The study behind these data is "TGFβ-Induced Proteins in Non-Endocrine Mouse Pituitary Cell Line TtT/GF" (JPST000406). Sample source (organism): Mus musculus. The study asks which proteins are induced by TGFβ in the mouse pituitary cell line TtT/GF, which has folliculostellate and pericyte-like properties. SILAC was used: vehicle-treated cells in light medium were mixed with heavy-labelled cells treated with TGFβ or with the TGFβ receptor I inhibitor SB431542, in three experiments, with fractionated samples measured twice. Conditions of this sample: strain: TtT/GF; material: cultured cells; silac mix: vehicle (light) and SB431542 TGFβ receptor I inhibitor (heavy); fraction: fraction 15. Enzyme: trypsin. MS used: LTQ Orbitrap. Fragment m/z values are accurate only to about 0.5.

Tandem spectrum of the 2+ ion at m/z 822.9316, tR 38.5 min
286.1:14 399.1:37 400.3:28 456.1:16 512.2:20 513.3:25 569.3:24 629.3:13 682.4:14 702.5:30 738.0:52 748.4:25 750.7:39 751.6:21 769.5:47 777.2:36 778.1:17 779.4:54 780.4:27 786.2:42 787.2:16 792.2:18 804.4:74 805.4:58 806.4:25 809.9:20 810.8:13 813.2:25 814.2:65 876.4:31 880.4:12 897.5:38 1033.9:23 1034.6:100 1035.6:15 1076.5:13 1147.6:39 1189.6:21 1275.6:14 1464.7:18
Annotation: y3 at 456.1, y4 at 569.3, y5 at 682.4, y6 at 769.5, y7 at 897.5, y8 at 1034.6, y9 at 1147.6, y10 at 1275.6, y12++ at 702.5, y13++ at 738.0, b8 at 748.4, b9 at 876.4, b11 at 1076.5, b12 at 1189.6, b14 at 1464.7, y10-H2O++ at 629.3, precursor-H2O++ at 814.2, y8 13C at 1035.6
Best hit: VAAGAQIHQSLLC(cam)DR(+6)
Match confidence: 99%
Alternative assignments: -
Formula: C62[13C]6H115N23O22S
Error: -1.4 ppm
Share of listed intensity explained: 47%
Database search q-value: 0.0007
Taxon: Mus musculus
Measured neutral mass: 1643.849 Da
Order not fixed by the main ion series: V1-A2, G4-A5, C13-D14